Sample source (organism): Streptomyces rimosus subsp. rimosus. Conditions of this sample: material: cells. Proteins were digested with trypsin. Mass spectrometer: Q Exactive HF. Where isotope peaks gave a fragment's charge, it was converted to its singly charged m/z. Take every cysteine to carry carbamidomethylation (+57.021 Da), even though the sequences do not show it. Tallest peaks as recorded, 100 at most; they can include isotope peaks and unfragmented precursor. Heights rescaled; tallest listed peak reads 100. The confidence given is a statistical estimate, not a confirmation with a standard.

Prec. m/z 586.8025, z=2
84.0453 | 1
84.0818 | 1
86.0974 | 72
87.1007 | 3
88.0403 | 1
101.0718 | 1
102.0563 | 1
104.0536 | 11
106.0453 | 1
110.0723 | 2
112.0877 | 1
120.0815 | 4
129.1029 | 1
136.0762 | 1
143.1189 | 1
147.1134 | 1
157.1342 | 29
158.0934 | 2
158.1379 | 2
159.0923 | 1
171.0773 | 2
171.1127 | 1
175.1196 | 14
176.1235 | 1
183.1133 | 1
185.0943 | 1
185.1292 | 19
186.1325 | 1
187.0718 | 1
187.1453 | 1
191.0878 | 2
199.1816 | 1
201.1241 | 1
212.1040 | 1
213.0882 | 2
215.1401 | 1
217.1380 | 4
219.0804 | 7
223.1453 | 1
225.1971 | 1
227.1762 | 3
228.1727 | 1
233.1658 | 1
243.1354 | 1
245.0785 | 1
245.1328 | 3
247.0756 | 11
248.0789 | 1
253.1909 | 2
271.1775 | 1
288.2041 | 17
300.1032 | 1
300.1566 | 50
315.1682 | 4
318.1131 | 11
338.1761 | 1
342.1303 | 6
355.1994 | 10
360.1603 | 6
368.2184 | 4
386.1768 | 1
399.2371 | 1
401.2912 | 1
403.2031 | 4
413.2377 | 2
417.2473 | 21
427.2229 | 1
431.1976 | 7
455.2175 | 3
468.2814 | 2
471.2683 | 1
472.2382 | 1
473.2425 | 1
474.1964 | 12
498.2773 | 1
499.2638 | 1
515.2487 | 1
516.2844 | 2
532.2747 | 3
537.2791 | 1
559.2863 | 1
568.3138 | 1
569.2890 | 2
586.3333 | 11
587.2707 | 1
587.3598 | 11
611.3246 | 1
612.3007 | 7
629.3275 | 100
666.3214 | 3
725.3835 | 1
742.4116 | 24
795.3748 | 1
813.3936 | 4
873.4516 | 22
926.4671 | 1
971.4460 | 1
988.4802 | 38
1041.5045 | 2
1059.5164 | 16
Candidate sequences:
#1 LADMLPDELR | 99%
Calculated mass: 1171.5907 Da
Error: -0.2 ppm
Matched intensity: 83%
Backbone bonds with an ion: 9 of 9
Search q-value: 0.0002
Protein: Catalase (katE, A0ABY3ZCM1)
Position in protein: 641-650
Organism: Streptomyces rimosus
Ion assignments:
- 84.05: E-H2O immonium
- 86.10: L/I immonium
- 87.10: L/I immonium isotope
- 88.04: D immonium
- 102.06: E immonium
- 104.05: M immonium
- 112.09: R-NH3 immonium
- 157.13: a2
- 158.09: y1-NH3
- 158.14: a2 isotope
- 175.12: y1
- 176.12: y1 isotope
- 185.09: internal PD-CO
- 185.13: b2
- 186.13: b2 isotope
- 187.07: internal AD
- 213.09: internal PD
- 215.14: internal EL-CO
- 217.14: internal ML-CO
- 219.08: internal DM-CO
- 243.14: internal EL
- 245.08: internal DE
- 245.13: internal ML
- 247.08: internal DM
- 248.08: internal DM isotope
- 271.18: y2-NH3
- 288.20: y2
- 300.16: b3
- 315.17: y5++
- 318.11: internal ADM
- 342.13: internal PDE
- 360.16: internal DML
- 399.24: y3-H2O
- 403.20: a4
- 417.25: y3
- 431.20: b4
- 455.22: internal LPDE
- 515.25: y4-NH3
- 532.27: y4
- 612.30: y5-NH3
- 629.33: y5
- 725.38: y6-NH3
- 742.41: y6
- 873.45: y7
- 971.45: y8-NH3
- 988.48: y8
- 1041.50: y9-H2O
- 1059.52: y9